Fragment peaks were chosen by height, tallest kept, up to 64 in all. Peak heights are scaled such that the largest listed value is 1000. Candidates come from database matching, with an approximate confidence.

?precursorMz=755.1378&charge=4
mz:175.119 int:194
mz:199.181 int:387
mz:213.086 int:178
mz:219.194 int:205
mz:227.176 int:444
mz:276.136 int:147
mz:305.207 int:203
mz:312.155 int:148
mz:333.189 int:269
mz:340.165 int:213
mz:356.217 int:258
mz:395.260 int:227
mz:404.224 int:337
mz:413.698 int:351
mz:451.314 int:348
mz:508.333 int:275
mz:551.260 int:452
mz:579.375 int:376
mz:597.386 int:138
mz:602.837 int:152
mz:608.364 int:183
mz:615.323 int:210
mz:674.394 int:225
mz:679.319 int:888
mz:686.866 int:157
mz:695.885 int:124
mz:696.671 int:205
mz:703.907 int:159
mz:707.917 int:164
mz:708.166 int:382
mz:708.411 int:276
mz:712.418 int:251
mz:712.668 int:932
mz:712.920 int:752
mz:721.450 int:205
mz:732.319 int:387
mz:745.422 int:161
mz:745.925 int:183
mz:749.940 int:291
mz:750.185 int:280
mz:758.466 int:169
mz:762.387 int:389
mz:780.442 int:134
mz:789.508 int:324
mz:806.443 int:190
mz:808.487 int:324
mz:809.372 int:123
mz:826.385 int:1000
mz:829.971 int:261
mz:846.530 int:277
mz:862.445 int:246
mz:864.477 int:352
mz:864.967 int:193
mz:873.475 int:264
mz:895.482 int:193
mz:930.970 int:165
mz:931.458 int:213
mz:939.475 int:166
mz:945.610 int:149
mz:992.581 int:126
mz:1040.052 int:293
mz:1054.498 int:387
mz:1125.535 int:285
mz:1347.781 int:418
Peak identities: y1 at 175.12; y3 at 333.19; y4 at 404.22; y5 at 551.26; y5++ at 276.14; y6 at 679.32; y6++ at 340.17; y7 at 826.39; y7++ at 413.70; y8 at 939.48; y9 at 1054.50; y10 at 1125.54; b2 at 227.18; b3 at 356.22; b9 at 1347.78; b9++ at 674.39; b11++ at 780.44; b12++ at 829.97; b13++ at 873.48; b16++ at 1040.05; y6-CH4SO at 615.32; y7-CH4SO at 762.39; y7-NH3 at 809.37; b13-H2O++ at 864.48; b13-NH3++ at 864.97; a2 at 199.18; internal-PD at 213.09; internal-PDV at 312.16; internal-EPVK[+304.2054] at 758.47
Assignment: LLEPVK[+304.2054]ESFPDVSFADIFQM[+15.9949]ASAR (firm, 99%)
Modified residues: an iTRAQ 8-plex tag on K6 and oxidation on M20
Chemical formula: C130[13C]7H213N32[15N]O41S
Bond coverage: 15 of 23
From protein: Plant heme peroxidase family profile domain-containing protein (PTTT1_LOCUS40768, A0A8J9TAI0)
Residues whose order the peaks leave open: P4-F9, P10-D11, S22-A23

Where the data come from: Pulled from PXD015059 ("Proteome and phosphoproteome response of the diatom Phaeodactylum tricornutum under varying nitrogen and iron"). Biological source: Phaeodactylum tricornutum. Sample conditions: material: cells. Proteins were digested with trypsin. Instrument | LTQ Orbitrap Velos.